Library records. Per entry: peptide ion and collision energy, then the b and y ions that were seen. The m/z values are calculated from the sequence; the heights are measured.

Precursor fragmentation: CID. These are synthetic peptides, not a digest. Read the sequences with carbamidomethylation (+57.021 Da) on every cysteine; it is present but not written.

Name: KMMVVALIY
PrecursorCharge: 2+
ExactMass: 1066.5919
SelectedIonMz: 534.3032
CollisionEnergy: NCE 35
ms2:
- [886.525, 100, "b8"]
- [443.766, 94, "b8^2+"]
- [773.441, 77, "b7"]
- [182.081, 35, "y1"]
- [295.165, 33, "y2"]
- [589.320, 27, "b5"]
- [479.286, 21, "y4"]
- [387.224, 15, "b7^2+"]
- [660.357, 14, "b6"]
- [490.252, 11, "b4"]
- [408.249, 8, "y3"]
- [578.355, 6, "y5"]
- [391.183, 2, "b3"]
- [677.423, 2, "y6"]

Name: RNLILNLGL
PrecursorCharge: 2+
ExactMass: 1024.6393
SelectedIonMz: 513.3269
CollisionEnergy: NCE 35
ms2:
- [837.531, 100, "b7"]
- [447.780, 88, "b8^2+"]
- [419.269, 79, "b7^2+"]
- [724.446, 63, "b6"]
- [497.319, 56, "b4"]
- [610.404, 53, "b5"]
- [529.334, 37, "y5"]
- [189.123, 36, "y2"]
- [894.552, 36, "b8"]
- [416.250, 35, "y4"]
- [302.207, 27, "y3"]
- [362.727, 8, "b6^2+"]
- [384.235, 8, "b3"]
- [642.419, 7, "y6"]
- [271.151, 1, "b2"]
- [305.705, 1, "b5^2+"]

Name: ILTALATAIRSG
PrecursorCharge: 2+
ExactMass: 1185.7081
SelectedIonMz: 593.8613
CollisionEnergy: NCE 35
ms2:
- [512.344, 100, "b5"]
- [432.257, 43, "y4"]
- [503.294, 37, "y5"]
- [675.378, 37, "y7"]
- [604.341, 35, "y6"]
- [319.172, 27, "y3"]
- [755.466, 23, "b8"]
- [868.550, 22, "b9"]
- [1024.651, 20, "b10"]
- [556.345, 17, "b11^2+"]
- [583.381, 16, "b6"]
- [960.547, 16, "y10"]
- [480.777, 11, "y10^2+"]
- [788.462, 11, "y8"]
- [684.429, 10, "b7"]
- [399.260, 7, "b4"]
- [227.175, 6, "b2"]
- [859.500, 5, "y9"]
- [537.319, 4, "y11^2+"]
- [328.223, 3, "b3"]

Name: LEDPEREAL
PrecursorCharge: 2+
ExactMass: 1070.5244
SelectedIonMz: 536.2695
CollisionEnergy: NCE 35
ms2:
- [470.722, 100, "b8^2+"]
- [829.405, 87, "y7"]
- [714.378, 59, "y6"]
- [358.161, 36, "b3"]
- [243.134, 26, "b2"]
- [940.437, 20, "b8"]
- [415.206, 13, "y7^2+"]
- [479.727, 7, "y8^2+"]
- [740.357, 7, "b6"]
- [488.283, 6, "y4"]
- [869.400, 6, "b7"]
- [357.693, 3, "y6^2+"]
- [435.204, 3, "b7^2+"]
- [958.448, 3, "y8"]
- [203.139, 2, "y2"]
- [244.645, 2, "y4^2+"]
- [332.182, 2, "y3"]
- [584.256, 2, "b5"]
- [617.325, 2, "y5"]
- [370.682, 1, "b6^2+"]

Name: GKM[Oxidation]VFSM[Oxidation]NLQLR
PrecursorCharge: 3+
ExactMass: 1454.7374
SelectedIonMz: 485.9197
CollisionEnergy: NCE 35
ms2:
- [416.262, 100, "y3"]
- [439.232, 51, "y7^2+"]
- [643.389, 38, "y5"]
- [464.207, 37, "b8^2+"]
- [512.766, 35, "y8^2+"]
- [520.749, 33, "b9^2+"]
- [579.296, 26, "b5"]
- [288.203, 24, "y2"]
- [407.185, 21, "b7^2+"]
- [432.228, 20, "b4"]
- [529.346, 20, "y4"]
- [584.778, 15, "b10^2+"]
- [641.320, 12, "b11^2+"]
- [395.716, 11, "y6^2+"]
- [175.119, 10, "y1"]
- [635.818, 10, "y10^2+"]
- [562.300, 8, "y9^2+"]
- [666.328, 8, "b6"]
- [186.124, 5, "b2"]
- [322.198, 5, "y5^2+"]
- [333.159, 5, "b3"]
- [813.363, 5, "b7"]
- [265.176, 4, "y4^2+"]
- [290.152, 3, "b5^2+"]
- [333.668, 3, "b6^2+"]
- [699.865, 3, "y11^2+"]
- [790.424, 2, "y6"]
- [877.456, 2, "y7"]
- [927.406, 2, "b8"]
- [167.083, 1, "b3^2+"]
- [208.634, 1, "y3^2+"]